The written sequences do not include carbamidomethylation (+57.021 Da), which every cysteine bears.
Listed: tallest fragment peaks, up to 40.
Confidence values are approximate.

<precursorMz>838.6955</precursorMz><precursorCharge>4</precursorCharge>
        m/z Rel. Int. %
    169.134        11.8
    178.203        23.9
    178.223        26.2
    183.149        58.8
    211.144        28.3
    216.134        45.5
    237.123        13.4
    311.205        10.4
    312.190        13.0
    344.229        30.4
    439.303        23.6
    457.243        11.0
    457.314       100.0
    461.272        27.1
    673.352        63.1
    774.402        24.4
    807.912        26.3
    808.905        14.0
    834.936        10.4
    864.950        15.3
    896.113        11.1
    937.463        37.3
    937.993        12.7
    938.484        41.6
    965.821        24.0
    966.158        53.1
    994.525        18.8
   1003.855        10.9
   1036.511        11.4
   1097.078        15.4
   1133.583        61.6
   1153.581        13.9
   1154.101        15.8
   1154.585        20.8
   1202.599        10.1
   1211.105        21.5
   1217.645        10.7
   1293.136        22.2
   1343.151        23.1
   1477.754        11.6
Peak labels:
| m/z | ion |
|---|---|
| 457.31 | b4 |
| 673.35 | y6 |
| 1133.58 | y10 |
| 183.15 | int(IP-CO) |
| 966.16 | y25³⁺+i |
| 216.13 | b2 |
| 937.46 | y8 |
| 344.23 | b3 |
| 211.14 | int(IP) |
| 461.27 | y4 |
| 807.91 | y14²⁺ |
| 774.40 | y7 |
| 965.82 | y25³⁺ |
| 439.30 | b4-H2O |
| 1343.15 | y23²⁺ |
| 1211.11 | y21²⁺ |
| 994.53 | y17²⁺ |
| 1153.58 | y20²⁺ |
| 312.19 | int(PIT) |
| 937.99 | y16²⁺ |
| 1477.75 | y13 |
| 1217.65 | b11 |
| 1202.60 | y21-NH3²⁺ |
Plausible peptides:
  SKKIPITYDNGFLFIHTDKPVYTPDQSVK	confident
Theoretical neutral mass: 3350.7551 Da
Error: -0.7 ppm
Intensity explained: 72%
Bonds covered: 16 of 28
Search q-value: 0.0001
Organism: Macaca mulatta
Measured neutral mass: 3350.753 Da
Order taken from the database: S1-K2, P5-I6, T7-Y8, N10-G11, F14-I15, T17-K19, P20-V21, P24-D25, Q26-K29

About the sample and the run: Taxonomy: Macaca mulatta. The sample: material: depleted plasma; health: cortical injury of primary motor cortex; time: 14 days after injury (before second infusion). Digestion enzyme: trypsin. Spectra were recorded on Orbitrap Fusion Lumos using HCD fragmentation.